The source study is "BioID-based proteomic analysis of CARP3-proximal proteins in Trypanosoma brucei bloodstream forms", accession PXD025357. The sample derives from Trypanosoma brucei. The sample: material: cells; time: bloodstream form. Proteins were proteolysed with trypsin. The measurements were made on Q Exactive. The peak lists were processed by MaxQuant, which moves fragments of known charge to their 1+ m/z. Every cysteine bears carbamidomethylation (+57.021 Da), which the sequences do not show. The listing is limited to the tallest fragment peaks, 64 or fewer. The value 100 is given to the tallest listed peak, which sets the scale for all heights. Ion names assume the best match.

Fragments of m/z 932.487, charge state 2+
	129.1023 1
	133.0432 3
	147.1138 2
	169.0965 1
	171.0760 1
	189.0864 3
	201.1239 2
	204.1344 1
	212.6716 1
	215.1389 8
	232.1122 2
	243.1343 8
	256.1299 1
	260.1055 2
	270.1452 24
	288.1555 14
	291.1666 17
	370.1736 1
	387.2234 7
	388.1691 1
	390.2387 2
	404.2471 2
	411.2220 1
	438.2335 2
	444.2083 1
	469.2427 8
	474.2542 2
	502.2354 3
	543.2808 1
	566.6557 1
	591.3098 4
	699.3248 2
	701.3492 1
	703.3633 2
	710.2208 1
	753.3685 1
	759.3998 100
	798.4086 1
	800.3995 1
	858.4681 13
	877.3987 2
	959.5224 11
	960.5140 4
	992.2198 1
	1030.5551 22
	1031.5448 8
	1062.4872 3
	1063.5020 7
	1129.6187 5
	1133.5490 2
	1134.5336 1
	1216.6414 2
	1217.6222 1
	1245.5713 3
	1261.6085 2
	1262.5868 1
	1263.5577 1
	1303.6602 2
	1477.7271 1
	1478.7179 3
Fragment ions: y1 = 147.1138; y2 = 204.1344; y3 = 291.1666; y4 = 390.2387; y6 = 591.3098; y8 = 759.3998; y9 = 858.4681; y10 = 959.5224; y11 = 1030.5551; y12 = 1129.6187; y13 = 1216.6414; y16 = 1477.7271; b2 = 189.0864; b3 = 288.1555; b4 = 387.2234; b5 = 474.2542; y1-H2O = 129.1023; b2-H2O = 171.0760; b3-H2O = 270.1452; b6-H2O = 543.2808; PA internal = 169.0965; TV internal = 201.1239; PAS internal = 256.1299; PASN internal = 370.1736; PASNV internal = 469.2427
Interpretation: STVVSSSSVATVPASNVSGK
Estimated probability: 99%
Lower-ranked matches: -
Chemical formula: C77H134N22O31
Share of listed intensity explained: 74%
Bond coverage: 15 of 19
Organism: Trypanosoma brucei
Observed mass: 1862.959 Da
Residues whose order the peaks leave open: S1-T2, P13-A14, S15-N16